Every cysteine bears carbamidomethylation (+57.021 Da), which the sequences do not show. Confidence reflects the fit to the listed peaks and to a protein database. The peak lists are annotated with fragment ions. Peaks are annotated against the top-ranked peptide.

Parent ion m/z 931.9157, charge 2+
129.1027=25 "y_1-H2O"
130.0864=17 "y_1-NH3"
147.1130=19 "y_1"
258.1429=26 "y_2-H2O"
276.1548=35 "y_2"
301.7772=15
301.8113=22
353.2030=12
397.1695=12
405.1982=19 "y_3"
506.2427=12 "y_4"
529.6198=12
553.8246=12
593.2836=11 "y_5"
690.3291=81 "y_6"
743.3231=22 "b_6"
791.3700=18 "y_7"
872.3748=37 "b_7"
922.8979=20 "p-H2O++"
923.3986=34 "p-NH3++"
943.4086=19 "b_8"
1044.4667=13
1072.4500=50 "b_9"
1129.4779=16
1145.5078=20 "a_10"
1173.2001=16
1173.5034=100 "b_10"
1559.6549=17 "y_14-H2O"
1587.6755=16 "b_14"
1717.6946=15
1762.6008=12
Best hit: REQEAEEAETPSTEEK
Confidence in the match: 99%
Mods: none
Chemical formula: C74H119N21O35
Monoisotopic mass: 1861.8177 Da
Protein: m7GpppX diphosphatase (Dcps, Q9DAR7)
Position in protein: 12-27
Precursor neutral mass: 1861.817 Da
Residues the ladder does not order: R1-E6

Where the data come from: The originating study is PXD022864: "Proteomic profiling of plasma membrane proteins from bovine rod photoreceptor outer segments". The study's record names Bos taurus and Mus musculus. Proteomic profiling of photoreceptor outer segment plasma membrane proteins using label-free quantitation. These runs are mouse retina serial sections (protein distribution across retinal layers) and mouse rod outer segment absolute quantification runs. The sample: material: retina serial section; section number: 6. Cleaved with trypsin. Acquisition details: instrument Q Exactive HF, fragmentation HCD.